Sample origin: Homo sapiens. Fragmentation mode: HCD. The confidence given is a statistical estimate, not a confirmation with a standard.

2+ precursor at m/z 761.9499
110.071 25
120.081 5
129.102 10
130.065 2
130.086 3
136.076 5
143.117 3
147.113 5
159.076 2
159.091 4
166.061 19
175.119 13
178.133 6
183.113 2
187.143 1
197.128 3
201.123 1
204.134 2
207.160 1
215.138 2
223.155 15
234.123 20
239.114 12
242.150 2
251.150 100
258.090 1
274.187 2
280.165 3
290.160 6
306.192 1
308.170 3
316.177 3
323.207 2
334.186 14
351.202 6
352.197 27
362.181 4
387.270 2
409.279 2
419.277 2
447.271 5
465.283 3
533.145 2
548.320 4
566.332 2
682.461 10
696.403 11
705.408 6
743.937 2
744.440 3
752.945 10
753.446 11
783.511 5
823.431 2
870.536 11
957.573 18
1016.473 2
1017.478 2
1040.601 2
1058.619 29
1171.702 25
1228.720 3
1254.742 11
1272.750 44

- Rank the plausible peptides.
  LHTLTSSTPVVLVR (0.99)

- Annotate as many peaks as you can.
  251.150 [b2], 1272.750 [y12], 1058.619 [y10], 352.197 [b3], 1171.702 [y11], 110.071 [imm. H], 957.573 [y9], 223.155 [a2], 334.186 [b3-18], 175.119 [y1], 239.114 [int. HT], 753.446 [p-18(2+) iso1], 1254.742 [y12-18], 870.536 [y8], 696.403 [y13-18(2+)], 752.945 [p-18(2+)], 682.461 [y6], 705.408 [y13(2+)], 783.511 [y7], 447.271 [b4-18], 548.320 [b5-18], 197.128 [int. PV], 465.283 [b4], 215.138 [int. TL], 387.270 [y3], 823.431 [b8-18], 1040.601 [y10-18], 409.279 [int. PVVL], 566.332 [b5], 274.187 [y2], 187.143 [int. TL-28]

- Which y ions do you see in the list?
  y1, y2, y3, y6, y7, y8, y9, y10, y11, y12 and y13.